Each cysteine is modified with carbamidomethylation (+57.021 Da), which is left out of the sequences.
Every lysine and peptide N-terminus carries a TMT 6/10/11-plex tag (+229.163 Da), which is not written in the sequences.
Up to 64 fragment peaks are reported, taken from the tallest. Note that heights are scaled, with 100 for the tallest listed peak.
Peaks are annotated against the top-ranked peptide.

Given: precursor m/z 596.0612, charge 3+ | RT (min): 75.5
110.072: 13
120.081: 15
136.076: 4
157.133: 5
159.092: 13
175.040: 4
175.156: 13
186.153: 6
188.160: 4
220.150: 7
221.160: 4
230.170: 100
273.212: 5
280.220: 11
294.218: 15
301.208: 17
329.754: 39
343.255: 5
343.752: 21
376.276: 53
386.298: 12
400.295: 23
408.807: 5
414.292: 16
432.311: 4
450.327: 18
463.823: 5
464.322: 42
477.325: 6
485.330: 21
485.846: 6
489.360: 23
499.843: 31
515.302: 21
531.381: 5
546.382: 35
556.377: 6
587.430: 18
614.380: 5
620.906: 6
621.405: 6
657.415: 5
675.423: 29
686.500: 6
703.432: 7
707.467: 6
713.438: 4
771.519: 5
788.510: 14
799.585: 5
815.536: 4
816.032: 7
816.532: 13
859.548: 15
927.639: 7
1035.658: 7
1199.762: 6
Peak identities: [(376.276, "y1 +K"), (489.360, "y2 +L"), (546.382, "y3 +G"), (675.423, "y4 +E"), (788.510, "y5 +L"), (859.548, "y6 +A"), (1199.762, "y9 +VLQ"), (587.430, "b1 +K"), (294.218, "b1^2"), (686.500, "b2 +V"), (343.752, "b2^2"), (799.585, "b3 +L"), (400.295, "b3^2"), (927.639, "b4 +Q"), (464.322, "b4^2"), (499.843, "b5^2 +A"), (620.906, "b7^2 +LE"), (657.415, "y4-H2O"), (230.170, "cleaved tag"), (621.405, "b7^2 isotope")]
Shortlist:
* KVLQALEGLK (99%)
Chemical formula: C74[13C]12H151N16[15N]3O20
Monoisotopic mass: 1785.1696 Da
Matched intensity: 57%
Backbone bonds with an ion: 9 of 9
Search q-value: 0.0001
Protein: Small ribosomal subunit protein eS19 (rps19, A0A0R4IJ49)
Residues: 109-118
Protein's organism: Danio rerio

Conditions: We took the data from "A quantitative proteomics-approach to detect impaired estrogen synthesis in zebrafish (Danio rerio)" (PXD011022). The sample was sourced from Danio rerio. Conditions of this sample: material: liver; time: 21 days exposure. Peptides were produced with trypsin as the protease. The data come from Q Exactive.